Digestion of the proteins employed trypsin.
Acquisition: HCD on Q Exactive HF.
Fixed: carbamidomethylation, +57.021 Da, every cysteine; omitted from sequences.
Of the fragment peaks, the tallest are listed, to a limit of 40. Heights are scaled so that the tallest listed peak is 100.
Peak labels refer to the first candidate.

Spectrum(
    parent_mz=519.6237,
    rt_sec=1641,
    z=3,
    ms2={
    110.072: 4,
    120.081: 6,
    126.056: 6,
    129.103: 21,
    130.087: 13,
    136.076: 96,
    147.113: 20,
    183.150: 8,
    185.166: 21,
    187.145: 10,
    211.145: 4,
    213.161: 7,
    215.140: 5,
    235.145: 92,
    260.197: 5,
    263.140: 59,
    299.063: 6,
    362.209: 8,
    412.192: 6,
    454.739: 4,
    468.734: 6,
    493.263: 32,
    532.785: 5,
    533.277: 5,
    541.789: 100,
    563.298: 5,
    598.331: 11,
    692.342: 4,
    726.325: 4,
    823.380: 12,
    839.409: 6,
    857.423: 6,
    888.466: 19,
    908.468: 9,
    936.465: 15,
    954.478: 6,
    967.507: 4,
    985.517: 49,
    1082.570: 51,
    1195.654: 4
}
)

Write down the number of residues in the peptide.
The peptide is 13 residues long.

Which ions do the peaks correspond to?
y1 147.113
y2 260.197
y7 888.466
y8 985.517
y8^2 493.263
y9 1082.570
y9^2 541.789
y10 1195.654
y10^2 598.331
b2 263.140
b3 362.209
y1-H2O 129.103
y1-NH3 130.087
y8-H2O 967.507
y9-H2O^2 532.785
y9-NH3^2 533.277
a2 235.145
internal-LP-CO 183.150
internal-VL-CO 185.166
internal-LP 211.145
internal-VL 213.161
internal-PPPRD 563.298
internal-PPPRDE 692.342
internal-PPRDEM 726.325
immonium Y 136.076

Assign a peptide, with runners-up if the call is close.
VYVLPPPRDEMIK (confidence 99%)

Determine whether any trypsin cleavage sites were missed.
Cleavage did not occur after R8; the total is 1.

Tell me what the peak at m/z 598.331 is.
m/z 598.331 is due to y10^2, that is, the last 10 residues (LPPPRDEMIK), charge 2+.

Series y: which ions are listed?
y1, y2, y7, y8, y9 and y10.

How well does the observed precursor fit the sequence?
The calculated m/z equals 519.6217; accordingly, the error equals +3.9 ppm.